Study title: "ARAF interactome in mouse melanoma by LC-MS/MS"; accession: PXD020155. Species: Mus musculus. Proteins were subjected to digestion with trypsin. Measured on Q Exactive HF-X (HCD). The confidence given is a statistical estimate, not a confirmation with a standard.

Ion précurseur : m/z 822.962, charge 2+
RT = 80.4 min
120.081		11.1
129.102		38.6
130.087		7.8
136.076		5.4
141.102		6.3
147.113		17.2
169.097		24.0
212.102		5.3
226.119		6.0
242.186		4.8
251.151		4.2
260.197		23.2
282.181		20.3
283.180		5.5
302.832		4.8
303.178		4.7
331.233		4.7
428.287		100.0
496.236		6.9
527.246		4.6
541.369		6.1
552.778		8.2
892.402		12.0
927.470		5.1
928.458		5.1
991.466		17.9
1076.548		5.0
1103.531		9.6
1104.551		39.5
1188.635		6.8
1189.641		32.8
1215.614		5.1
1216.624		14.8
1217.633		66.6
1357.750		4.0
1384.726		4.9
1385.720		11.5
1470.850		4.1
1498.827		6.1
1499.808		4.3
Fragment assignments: 147.113: y1 +K, 260.197: y2 +L, 331.233: y3 +A, 428.287: y4 +P, 541.369: y5 +I, 892.402: b8, 991.466: b9 +V, 496.236: b9^2+, 1104.551: b10 +L, 552.778: b10^2+, 1217.633: b11 +I, 1385.720: b13 +PA, 129.102: y1-18, 130.087: y1-17, 242.186: y2-18, 1076.548: a10, 1189.641: a11, 141.102: PA-28 internal, 169.097: PA internal, 282.181: IPA internal, 120.081: Imm-F
Best match: RFGLEGCEVLIPALK
Estimated confidence: confident
Close rivals: nothing close
Calculated mass: 1643.9069 Da | Intensity explained: 81% | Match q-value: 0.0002 | Protein's organism: Mus musculus | Observed mass: 1643.909 Da